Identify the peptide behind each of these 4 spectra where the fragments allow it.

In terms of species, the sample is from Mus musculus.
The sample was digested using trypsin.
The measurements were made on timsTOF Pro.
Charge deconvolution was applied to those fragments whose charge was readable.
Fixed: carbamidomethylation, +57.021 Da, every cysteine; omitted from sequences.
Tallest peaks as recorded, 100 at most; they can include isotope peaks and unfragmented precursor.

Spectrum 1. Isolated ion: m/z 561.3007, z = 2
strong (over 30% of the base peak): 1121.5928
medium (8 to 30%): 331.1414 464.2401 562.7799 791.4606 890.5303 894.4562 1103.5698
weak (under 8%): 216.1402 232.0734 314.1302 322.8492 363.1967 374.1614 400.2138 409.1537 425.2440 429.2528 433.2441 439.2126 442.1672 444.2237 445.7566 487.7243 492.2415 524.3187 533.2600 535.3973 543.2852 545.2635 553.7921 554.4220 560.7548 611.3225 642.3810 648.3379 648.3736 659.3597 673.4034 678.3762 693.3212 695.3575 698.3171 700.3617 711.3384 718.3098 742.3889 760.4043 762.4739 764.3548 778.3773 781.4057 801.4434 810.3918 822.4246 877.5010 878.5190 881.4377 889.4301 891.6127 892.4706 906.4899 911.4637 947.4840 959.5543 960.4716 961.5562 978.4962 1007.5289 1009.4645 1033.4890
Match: CAVIK[hydroxyisobutyryl]TSTR (high)
Observed mass: 1120.587 Da; Order not fixed by the main ion series: S7-T8
Marked peaks:
232.0734 b2
331.1414 b3
363.1967 y3
444.2237 b4
464.2401 y4
678.3762 y5
742.3889 b6-NH3
791.4606 y6
890.5303 y7
947.4840 b8
961.5562 y8
1121.5928 precursor

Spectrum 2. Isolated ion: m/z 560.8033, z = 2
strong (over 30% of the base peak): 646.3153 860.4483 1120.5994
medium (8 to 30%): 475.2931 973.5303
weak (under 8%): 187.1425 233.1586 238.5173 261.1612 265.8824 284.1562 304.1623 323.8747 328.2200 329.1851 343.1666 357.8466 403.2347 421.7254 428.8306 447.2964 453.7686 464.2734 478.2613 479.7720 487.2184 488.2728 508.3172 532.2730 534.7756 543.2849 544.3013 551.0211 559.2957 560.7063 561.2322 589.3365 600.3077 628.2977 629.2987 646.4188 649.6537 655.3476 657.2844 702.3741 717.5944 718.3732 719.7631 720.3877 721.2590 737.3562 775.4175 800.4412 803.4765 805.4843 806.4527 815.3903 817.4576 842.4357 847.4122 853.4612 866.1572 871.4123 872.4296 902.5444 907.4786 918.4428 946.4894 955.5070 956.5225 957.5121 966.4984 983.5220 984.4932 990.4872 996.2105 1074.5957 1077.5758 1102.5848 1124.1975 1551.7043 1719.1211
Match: FLK[hydroxyisobutyryl]NEVER (high)
Observed mass: 1119.592 Da; Order not fixed by the main ion series: none
Marked peaks:
261.1612 b2
304.1623 y2
329.1851 int K[hydroxyisobutyryl]N
403.2347 y3
421.7254 y6-H2O 2+
447.2964 a3
475.2931 b3
478.2613 y7-H2O 2+
532.2730 y4
589.3365 b4
628.2977 y5-H2O
629.2987 y5-NH3
646.3153 y5
718.3732 b5
817.4576 b6
842.4357 y6-H2O
860.4483 y6
946.4894 b7
973.5303 y7
1120.5994 precursor

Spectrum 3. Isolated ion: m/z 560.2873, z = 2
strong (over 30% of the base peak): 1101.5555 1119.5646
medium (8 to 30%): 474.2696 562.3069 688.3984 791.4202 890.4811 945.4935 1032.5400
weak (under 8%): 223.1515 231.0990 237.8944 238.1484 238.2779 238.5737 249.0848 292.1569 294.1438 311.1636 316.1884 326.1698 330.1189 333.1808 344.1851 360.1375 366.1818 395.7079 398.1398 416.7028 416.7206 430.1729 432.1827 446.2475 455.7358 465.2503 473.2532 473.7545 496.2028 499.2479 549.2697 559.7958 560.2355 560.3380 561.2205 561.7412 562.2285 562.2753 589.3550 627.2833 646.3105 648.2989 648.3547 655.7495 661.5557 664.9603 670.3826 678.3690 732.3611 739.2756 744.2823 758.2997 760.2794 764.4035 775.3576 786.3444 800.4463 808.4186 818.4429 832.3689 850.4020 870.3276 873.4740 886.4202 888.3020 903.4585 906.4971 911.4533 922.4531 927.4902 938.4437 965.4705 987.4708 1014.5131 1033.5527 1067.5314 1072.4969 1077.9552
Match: SSQEK[hydroxyisobutyryl]GELR (high)
Observed mass: 1118.560 Da; Order not fixed by the main ion series: Q3-E4, G6-E7, L8-R9
Marked peaks:
473.2532 y7 2+
473.7545 y7 2+ iso1
474.2696 y4
646.3105 b5
670.3826 y5-H2O
688.3984 y5
832.3689 b7
927.4902 y7-H2O
945.4935 y7
1014.5131 y8-H2O
1032.5400 y8
1119.5646 precursor

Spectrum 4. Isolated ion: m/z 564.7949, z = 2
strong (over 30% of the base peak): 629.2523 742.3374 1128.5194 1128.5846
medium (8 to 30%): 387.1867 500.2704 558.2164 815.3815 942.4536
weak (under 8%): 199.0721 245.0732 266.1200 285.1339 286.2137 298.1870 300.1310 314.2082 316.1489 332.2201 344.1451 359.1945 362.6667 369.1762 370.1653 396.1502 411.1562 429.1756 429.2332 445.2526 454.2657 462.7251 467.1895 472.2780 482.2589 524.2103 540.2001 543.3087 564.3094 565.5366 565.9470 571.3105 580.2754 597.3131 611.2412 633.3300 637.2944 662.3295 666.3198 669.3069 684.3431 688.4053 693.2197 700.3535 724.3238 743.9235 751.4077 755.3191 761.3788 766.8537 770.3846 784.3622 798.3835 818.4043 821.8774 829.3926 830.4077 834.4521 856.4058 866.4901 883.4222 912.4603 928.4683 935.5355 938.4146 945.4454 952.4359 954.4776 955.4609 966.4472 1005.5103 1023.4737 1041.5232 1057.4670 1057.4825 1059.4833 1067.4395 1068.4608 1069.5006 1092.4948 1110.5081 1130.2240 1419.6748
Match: K[Lactyl]LMSEHGVR (low)
Observed mass: 1127.575 Da
Marked peaks:
286.2137 a2
314.2082 b2
445.2526 b3
580.2754 y5-NH3
597.3131 y5
666.3198 y6-H2O
684.3431 y6
770.3846 a6
798.3835 b6
815.3815 y7
928.4683 y8
954.4776 b8
1128.5846 precursor